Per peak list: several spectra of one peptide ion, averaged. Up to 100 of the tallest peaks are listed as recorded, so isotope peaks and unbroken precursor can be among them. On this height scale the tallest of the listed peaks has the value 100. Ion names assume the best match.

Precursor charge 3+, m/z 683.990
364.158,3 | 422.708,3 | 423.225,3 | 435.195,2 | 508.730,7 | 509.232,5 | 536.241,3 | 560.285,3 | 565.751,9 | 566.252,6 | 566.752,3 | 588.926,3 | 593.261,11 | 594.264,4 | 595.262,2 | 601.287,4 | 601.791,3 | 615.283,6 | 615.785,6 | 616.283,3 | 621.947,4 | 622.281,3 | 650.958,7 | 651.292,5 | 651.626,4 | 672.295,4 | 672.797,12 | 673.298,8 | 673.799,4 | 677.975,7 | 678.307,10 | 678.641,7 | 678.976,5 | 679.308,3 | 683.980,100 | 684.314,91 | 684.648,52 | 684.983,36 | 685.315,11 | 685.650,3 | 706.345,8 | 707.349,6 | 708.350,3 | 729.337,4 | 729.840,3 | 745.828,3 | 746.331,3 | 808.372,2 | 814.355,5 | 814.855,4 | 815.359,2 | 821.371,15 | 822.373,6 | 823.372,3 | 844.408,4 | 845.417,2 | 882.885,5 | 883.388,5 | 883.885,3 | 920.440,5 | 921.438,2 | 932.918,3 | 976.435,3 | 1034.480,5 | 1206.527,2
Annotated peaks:
364.16: y(3) +C(+57.02)GK
435.20: y(4) +A
536.24: y(5) +T
593.26: y(6) +G
706.35: y(7) +L
821.37: y(8) +D
920.44: y(9) +V
1034.48: y(10) +N
1206.53: y(12) +GN(+0.98)
672.30: y(13)^2 +H
745.83: y(14)^2 +F
814.36: y(15)^2 +H
882.89: y(16)^2 +H
588.93: y(16)^3
621.95: y(17)^3 +V
650.96: y(18)^3 +S
423.23: b(4)
560.29: b(5) +H
844.41: b(7) +FH
422.71: b(7)^2
508.73: b(9)^2 +GN(+0.98)
565.75: b(10)^2 +N
615.28: b(11)^2 +V
672.80: b(12)^2 +D
729.34: b(13)^2 +L
808.37: b(15)^2 +GT
677.98: precursor-H2O^3
678.31: precursor-NH3^3
683.98: precursor^3
509.23: b(9)^2+i
566.25: b(10)^2+i
566.75: b(10)^2+2i
594.26: y(6)+i
595.26: y(6)+2i
615.79: b(11)^2+i
616.28: b(11)^2+2i
622.28: y(17)^3+i
651.29: y(18)^3+i
651.63: y(18)^3+2i
673.30: b(12)^2+i
673.80: b(12)^2+2i
678.64: precursor-NH3^3+i
678.98: precursor-NH3^3+2i
679.31: precursor-NH3^3+3i
684.31: precursor^3+i
684.65: precursor^3+2i
684.98: precursor^3+3i
707.35: y(7)+i
708.35: y(7)+2i
729.84: b(13)^2+i
746.33: y(14)^2+i
814.86: y(15)^2+i
815.36: y(15)^2+2i
822.37: y(8)+i
823.37: y(8)+2i
845.42: b(7)+i
883.39: y(16)^2+i
883.89: y(16)^2+2i
921.44: y(9)+i
Interpretation: VSVHHFHGN(+0.98)NVDLGTAC(+57.02)GK
Chance of being right: 0.95
Theoretical neutral mass: 2048.9487 Da | Share of listed intensity explained: 95% | Bonds covered: 15 of 18 | Order not shown by the fragments: G8-N9, C17-K19

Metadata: Sample from Zea mays. The data were collected using CID fragmentation.